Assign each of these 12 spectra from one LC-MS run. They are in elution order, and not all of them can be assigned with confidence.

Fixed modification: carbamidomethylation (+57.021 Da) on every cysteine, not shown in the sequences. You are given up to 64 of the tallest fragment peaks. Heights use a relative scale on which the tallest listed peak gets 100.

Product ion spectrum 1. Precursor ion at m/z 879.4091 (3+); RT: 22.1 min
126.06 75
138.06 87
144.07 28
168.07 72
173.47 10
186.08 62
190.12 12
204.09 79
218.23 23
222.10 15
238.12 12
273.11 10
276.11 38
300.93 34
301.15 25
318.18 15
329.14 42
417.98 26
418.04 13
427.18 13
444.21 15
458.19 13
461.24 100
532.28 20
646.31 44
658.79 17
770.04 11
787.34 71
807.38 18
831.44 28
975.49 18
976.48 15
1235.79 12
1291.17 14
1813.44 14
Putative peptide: no reliable match

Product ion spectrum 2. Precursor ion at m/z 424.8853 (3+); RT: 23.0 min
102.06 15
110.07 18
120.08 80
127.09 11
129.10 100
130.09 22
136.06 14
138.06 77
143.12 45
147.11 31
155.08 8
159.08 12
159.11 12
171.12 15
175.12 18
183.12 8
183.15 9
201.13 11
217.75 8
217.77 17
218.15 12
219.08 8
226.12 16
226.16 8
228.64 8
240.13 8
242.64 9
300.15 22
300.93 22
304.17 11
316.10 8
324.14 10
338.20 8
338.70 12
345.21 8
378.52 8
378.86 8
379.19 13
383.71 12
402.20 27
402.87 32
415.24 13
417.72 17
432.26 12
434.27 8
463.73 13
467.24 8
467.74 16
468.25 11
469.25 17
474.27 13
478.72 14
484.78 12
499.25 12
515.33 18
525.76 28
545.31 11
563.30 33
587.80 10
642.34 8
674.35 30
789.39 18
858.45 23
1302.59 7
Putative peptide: FKAHDENNVAK
Assignment confidence: 90%
Mass error: +6.5 ppm; Bonds covered: 8 of 10
Peak labels: 129.10: y1-H2O, 120.08: F immonium, 147.11: y1, 674.35: y6, 130.09: y1-NH3, 300.15: b5(2+), 110.07: H immonium, 789.39: y7, 102.06: E immonium, 478.72: b8(2+), 463.73: y8(2+), 499.25: y9(2+), 159.11: y3(2+), 218.15: y2, 545.31: y5, 201.13: y2-NH3, 242.64: b4(2+), 467.24: b4-NH3

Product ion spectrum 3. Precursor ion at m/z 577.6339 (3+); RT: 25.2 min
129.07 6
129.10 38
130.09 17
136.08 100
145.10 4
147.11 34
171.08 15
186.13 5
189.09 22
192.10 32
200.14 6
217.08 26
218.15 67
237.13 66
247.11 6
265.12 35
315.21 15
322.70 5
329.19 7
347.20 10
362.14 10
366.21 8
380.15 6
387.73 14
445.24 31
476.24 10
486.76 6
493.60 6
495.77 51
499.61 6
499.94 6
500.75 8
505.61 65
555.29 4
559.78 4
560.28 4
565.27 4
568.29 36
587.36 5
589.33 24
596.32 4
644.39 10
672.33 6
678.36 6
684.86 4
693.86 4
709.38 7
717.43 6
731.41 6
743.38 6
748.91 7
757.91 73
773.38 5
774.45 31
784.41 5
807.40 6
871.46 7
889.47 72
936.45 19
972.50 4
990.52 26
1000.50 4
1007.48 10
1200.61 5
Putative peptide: no peptide assigned

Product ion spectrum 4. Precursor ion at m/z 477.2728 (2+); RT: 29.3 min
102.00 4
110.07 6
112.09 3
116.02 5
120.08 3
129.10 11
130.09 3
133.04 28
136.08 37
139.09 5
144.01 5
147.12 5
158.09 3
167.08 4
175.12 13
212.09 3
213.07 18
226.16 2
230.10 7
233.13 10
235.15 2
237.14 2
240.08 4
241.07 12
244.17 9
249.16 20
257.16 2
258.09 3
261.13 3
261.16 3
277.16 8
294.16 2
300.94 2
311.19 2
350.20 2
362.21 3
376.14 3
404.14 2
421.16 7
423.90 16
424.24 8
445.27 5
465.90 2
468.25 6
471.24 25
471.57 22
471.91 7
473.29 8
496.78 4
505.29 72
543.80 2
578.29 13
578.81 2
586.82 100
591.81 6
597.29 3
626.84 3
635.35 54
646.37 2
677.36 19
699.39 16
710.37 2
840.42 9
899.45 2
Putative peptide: none found

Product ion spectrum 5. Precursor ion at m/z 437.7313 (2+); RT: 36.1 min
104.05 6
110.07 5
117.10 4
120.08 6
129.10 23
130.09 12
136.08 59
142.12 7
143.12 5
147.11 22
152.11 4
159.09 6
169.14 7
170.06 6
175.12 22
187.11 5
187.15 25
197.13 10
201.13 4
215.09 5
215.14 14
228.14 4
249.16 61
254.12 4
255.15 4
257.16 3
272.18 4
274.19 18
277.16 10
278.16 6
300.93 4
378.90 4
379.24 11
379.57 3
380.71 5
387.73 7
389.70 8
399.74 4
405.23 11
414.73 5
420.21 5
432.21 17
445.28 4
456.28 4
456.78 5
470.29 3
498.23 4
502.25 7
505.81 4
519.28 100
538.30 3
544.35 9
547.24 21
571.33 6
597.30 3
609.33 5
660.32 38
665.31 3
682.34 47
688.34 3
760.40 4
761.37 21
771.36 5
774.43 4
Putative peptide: LTLDCPR
Assignment confidence: 98%
Mass error: +11.7 ppm; Bonds covered: 6 of 6
Peak labels: 660.32: y5, 187.15: a2, 175.12: y1, 761.37: y6, 547.24: y4, 432.21: y3, 215.14: b2, 197.13: b2-H2O, 255.15: y2-NH3, 272.18: y2

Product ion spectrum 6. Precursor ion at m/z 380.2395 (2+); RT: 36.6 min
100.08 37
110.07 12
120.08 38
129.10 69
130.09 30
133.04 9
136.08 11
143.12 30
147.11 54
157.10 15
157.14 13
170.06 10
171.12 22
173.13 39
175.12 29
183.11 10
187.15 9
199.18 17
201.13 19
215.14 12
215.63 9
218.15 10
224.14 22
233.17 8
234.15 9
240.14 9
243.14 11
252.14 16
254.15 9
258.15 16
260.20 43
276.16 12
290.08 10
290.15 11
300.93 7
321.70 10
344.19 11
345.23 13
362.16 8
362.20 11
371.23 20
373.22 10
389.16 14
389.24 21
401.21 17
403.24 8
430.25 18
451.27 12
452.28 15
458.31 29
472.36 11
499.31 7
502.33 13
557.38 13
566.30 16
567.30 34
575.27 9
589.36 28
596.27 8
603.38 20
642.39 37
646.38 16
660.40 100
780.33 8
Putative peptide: VGTIEIK
Assignment confidence: 65%
Close rivals: VASLLEK, probability 25%
More than one peptide fits the precursor and some of the fragments.
Peak labels for the leading candidate: 660.40: y6, 129.10: a2, 147.11: y1, 260.20: y2, 642.39: y6-H2O, 130.09: y1-NH3, 389.24: y3, 371.23: b4, 603.38: y5, 401.21: GTIE internal, 258.15: b3, 157.10: b2, 502.33: y4, 344.19: TIE internal, 321.70: y6-H2O(2+), 240.14: b3-H2O

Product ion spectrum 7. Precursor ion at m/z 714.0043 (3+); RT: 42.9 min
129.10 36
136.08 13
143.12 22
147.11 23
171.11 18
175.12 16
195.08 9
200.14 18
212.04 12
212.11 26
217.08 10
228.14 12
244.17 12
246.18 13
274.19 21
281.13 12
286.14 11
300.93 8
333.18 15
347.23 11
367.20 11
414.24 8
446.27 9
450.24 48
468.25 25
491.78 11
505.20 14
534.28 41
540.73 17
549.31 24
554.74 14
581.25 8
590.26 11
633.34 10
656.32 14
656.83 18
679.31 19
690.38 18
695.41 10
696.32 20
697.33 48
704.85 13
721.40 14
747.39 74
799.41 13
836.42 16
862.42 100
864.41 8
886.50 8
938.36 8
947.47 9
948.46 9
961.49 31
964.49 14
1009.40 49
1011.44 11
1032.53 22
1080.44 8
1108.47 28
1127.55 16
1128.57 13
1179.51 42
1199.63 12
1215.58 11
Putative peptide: unidentified

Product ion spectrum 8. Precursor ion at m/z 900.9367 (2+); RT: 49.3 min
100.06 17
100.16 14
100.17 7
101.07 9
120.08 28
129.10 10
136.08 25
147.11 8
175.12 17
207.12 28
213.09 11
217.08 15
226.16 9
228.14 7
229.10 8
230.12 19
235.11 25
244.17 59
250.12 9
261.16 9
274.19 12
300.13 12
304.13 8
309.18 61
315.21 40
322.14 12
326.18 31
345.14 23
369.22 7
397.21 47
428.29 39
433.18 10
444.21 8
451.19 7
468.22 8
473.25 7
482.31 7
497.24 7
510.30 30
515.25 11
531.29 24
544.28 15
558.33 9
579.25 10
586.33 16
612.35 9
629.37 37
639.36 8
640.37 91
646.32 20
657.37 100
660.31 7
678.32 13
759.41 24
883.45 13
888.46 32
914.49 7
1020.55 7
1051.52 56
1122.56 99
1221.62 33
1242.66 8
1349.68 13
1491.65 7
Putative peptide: AYSEQVAYEIDQEVR with an M+1 precursor
Assignment confidence: 90%
Bonds covered: 12 of 14
Peak labels: 1122.56: y9, 1051.52: y8, 1221.62: y10, 888.46: y7, 207.12: a2, 136.08: Y immonium, 235.11: b2, 759.41: y6, 531.29: y4, 345.14: SEQ internal, 646.32: y5, 175.12: y1, 1349.68: y11, 678.32: b6, 322.14: b3, 274.19: y2, 433.18: b4-H2O, 579.25: b5, 101.07: Q immonium, 444.21: SEQV internal, 304.13: b3-H2O, 660.31: b6-H2O, 451.19: b4

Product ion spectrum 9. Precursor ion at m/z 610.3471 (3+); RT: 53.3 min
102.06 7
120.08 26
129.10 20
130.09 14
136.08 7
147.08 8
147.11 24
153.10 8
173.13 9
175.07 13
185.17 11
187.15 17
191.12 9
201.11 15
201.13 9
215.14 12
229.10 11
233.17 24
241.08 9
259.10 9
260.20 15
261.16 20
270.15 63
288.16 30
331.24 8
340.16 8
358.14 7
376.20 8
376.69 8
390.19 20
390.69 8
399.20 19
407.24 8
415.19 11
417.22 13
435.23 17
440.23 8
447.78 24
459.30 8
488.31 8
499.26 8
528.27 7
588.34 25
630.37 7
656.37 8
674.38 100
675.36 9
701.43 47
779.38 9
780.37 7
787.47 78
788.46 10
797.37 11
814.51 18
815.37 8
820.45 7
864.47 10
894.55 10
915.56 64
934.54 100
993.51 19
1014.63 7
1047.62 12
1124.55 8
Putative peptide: EEVKNNTVTLLEQAIK
Assignment confidence: 99%
Mass error: +13.8 ppm; Bonds covered: 10 of 15
Peak labels: 915.56: y8, 701.43: y6, 588.34: y5, 147.11: y1, 129.10: y1-H2O, 399.20: b7-H2O(2+), 814.51: y7, 260.20: y2, 130.09: y1-NH3, 259.10: b2, 241.08: b2-H2O, 459.30: y4, 499.26: b9-H2O(2+), 340.16: b3-H2O, 331.24: y3, 102.06: a1, 1014.63: y9

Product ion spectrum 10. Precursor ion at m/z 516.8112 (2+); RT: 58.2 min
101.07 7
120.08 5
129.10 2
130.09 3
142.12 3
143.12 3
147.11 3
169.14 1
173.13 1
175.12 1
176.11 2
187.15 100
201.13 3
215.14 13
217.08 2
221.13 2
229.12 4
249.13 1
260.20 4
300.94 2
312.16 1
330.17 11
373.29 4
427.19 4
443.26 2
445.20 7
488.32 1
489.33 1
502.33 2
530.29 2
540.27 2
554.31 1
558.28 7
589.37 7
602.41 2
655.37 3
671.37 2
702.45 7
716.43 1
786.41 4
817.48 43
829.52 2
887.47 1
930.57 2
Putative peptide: unidentified

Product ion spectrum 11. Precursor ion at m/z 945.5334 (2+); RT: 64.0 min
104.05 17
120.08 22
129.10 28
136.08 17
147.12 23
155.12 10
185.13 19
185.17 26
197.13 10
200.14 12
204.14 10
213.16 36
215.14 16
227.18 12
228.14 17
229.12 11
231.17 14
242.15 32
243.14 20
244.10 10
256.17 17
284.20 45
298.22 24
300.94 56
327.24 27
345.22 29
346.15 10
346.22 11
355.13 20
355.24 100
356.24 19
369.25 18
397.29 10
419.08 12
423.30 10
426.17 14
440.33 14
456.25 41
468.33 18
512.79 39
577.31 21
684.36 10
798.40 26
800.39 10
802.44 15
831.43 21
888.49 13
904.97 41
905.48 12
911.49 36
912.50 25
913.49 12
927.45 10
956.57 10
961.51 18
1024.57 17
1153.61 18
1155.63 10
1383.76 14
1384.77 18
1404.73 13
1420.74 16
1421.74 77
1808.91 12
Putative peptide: no reliable match

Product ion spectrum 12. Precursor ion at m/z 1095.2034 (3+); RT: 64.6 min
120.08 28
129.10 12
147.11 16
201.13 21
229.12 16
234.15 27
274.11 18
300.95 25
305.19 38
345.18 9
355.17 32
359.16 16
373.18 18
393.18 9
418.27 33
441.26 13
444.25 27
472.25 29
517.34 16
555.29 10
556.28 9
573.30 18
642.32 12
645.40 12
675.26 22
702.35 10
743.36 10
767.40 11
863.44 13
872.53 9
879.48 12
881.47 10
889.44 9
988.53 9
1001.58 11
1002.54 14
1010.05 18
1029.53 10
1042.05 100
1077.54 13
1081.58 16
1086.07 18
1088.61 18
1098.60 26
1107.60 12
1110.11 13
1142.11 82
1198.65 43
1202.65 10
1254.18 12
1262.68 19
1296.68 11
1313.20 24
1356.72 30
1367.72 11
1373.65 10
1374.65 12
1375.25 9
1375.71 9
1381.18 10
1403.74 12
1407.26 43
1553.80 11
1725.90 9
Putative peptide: no confident match

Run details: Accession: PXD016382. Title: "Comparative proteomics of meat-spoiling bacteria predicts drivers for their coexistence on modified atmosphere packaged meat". Protease: trypsin. The measurements used Q Exactive HF-X as the mass spectrometer and HCD for fragmentation.